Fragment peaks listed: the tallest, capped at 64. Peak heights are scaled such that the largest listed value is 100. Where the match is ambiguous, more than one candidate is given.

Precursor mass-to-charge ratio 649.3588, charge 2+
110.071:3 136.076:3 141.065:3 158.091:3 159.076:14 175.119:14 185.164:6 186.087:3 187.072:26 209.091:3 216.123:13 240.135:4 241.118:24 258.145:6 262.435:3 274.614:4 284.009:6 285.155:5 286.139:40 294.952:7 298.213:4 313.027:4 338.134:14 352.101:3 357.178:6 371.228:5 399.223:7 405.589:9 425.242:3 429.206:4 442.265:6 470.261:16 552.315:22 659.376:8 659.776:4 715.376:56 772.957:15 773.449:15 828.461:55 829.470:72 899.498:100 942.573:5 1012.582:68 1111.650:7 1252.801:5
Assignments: 136.076 [Y immonium], 158.091 [y1-NH3], 159.076 [a2], 175.119 [y1], 187.072 [b2], 258.145 [a3], 286.139 [b3], 298.213 [internal LAI], 371.228 [a4], 399.223 [b4], 442.265 [a5], 470.261 [b5], 552.315 [y4], 715.376 [y5], 828.461 [y6], 899.498 [y7], 1012.582 [y8], 1111.650 [y9]
Peptide candidates: {"N[Deamidated]AVLAIYTIYR": "99%"}
Modifications: deamidation on N1 | Intensity explained: 65%

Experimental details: Material from Homo sapiens was analysed. Proteins were subjected to digestion with trypsin. These are HCD spectra.